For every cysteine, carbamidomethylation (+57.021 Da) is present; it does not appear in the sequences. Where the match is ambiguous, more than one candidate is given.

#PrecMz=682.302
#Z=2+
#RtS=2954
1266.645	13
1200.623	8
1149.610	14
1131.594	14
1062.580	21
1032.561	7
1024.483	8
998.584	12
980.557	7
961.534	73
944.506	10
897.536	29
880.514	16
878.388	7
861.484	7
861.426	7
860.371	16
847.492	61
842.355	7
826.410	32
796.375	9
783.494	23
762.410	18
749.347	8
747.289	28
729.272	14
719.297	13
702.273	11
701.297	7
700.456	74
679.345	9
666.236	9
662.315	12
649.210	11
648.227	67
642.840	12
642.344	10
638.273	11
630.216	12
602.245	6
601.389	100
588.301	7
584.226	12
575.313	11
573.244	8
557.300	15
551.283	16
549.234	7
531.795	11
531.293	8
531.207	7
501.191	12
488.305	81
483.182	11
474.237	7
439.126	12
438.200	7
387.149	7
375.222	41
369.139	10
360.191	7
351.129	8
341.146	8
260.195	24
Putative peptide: YDCVFQLSGM[+15.9949]K, 90%
Molecular formula: C59H90N14O19S2; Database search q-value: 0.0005; Precursor neutral mass: 1362.589 Da; Order not shown by the fragments: Y1-C3, S8-K11
Assignments: 438.200 [y4] | 551.283 [y5] | 679.345 [y6] | 826.410 [y7] | 439.126 [b3] | 662.315 [y6-NH3] | 762.410 [y7-CH4SO] | 861.484 [y8-CH4SO]

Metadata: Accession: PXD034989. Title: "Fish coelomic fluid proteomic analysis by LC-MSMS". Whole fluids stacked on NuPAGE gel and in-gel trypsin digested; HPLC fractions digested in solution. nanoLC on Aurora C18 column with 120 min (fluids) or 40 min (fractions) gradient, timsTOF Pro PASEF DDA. Peptides were produced with trypsin as the protease. Spectra from timsTOF Pro.